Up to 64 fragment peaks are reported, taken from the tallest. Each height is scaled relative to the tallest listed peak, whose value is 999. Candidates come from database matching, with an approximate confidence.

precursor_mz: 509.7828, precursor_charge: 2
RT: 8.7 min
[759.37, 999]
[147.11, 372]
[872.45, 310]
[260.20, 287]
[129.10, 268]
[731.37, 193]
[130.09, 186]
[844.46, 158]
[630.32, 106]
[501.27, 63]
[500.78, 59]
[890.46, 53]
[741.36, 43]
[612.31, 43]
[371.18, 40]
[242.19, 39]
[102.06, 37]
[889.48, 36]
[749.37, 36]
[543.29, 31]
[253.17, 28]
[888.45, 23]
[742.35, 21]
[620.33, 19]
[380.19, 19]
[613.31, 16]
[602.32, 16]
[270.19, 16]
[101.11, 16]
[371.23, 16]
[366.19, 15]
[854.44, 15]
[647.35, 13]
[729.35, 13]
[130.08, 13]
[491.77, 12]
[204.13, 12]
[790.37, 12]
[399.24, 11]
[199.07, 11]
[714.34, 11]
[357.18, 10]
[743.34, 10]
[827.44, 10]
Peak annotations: 101.11 -> Imm-K | 102.06 -> Imm-E | 129.10 -> y1-H2O+ | 130.09 -> y1-NH3+ | 147.11 -> y1+ | 242.19 -> y2-H2O+ | 253.17 -> b2-NH3+ | 260.20 -> y2+ | 270.19 -> b2+ | 371.18 -> b7-H2O++ | 371.23 -> y3-H2O+ | 380.19 -> b7++ | 399.24 -> b3+ | 500.78 -> prec-H2O++ | 501.27 -> prec-NH3++ | 543.29 -> b5+ | 602.32 -> y6-H2O+ | 612.31 -> b6-H2O+ | 620.33 -> y6+ | 630.32 -> b6+ | 731.37 -> a7+ | 741.36 -> b7-H2O+ | 749.37 -> y7+ | 759.37 -> b7+ | 844.46 -> a8+ | 854.44 -> b8-H2O+ | 872.45 -> b8+ | 888.45 -> y8-NH3+
Proposed sequence: LRESGSELK (confidence 99%)
PTMs: none; Chemical formula: C42H75N13O16; Calculated mass: 1017.5455 Da; Mass error: +5.5 ppm; Protein match: Large ribosomal subunit protein uL10 (rplJ, A0A1M6LZF4); Location: 44-52; Order taken from the database: L1-R2, S4-G5

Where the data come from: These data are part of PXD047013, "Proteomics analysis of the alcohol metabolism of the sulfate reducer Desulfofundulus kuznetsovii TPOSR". The sample is from Desulfofundulus sp. TPOSR. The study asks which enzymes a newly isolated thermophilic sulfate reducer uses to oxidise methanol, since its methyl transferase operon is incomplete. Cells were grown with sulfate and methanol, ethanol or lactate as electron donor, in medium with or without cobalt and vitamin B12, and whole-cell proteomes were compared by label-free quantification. Conditions of this sample: strain: TPOSR (DSM 110707); genome: GCF_011393055.1; material: cells; treatment: lactate (20 mM) as electron donor; time: mid-exponential phase. Protein cleavage by trypsin. MS instrument: Orbitrap Exploris 480 | fragmentation: HCD.